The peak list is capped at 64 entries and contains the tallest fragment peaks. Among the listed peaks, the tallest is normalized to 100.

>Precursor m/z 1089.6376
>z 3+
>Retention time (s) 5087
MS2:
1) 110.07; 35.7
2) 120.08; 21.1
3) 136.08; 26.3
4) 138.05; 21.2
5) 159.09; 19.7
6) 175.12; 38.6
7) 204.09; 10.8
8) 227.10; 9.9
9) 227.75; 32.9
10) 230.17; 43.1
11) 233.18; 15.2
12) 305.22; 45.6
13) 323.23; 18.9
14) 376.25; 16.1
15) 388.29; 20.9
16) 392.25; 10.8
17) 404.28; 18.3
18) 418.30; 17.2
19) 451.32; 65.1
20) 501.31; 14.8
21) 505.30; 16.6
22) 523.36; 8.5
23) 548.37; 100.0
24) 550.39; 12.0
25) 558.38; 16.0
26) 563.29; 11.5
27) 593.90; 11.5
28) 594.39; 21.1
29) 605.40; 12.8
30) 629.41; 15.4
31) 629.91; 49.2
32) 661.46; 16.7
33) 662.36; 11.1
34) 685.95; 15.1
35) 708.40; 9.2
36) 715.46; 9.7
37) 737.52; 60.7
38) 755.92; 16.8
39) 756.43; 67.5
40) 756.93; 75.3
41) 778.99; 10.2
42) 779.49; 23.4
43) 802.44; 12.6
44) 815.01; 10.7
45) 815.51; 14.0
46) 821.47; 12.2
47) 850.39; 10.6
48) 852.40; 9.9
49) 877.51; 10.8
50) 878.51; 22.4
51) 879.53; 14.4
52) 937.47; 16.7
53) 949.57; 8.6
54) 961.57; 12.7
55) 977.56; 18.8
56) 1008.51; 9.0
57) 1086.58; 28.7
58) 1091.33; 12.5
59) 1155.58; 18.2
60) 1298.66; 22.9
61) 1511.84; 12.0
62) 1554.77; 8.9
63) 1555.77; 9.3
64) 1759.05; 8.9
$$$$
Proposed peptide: (+304.21)-K(+304.21)PPLAAALGEAEPPGPVDATDLPK(+304.21)
Posterior probability: 0.90
PTMs: a TMTpro tag on the N-terminus, a TMTpro tag on K1 and a TMTpro tag on K24; Precursor error: +5.1 ppm; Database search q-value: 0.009; Organism: Homo sapiens; Precursor neutral mass: 3265.891 Da; Residues whose order the peaks leave open: P2-A5, G9-E10, A11-E12, P13-D21
Marked peaks: {"451.32": "y1", "548.37": "y2", "661.46": "y3", "755.92": "y12(2+)", "737.52": "b1", "558.38": "b5(2+)", "593.90": "b6(2+)", "629.41": "b7(2+)", "685.95": "b8(2+)", "778.99": "b10(2+)", "305.22": "cleaved tag"}

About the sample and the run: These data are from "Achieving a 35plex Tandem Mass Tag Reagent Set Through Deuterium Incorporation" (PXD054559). The sample was sourced from Homo sapiens. The digesting enzyme was trypsin. MS/MS fragmentation: HCD.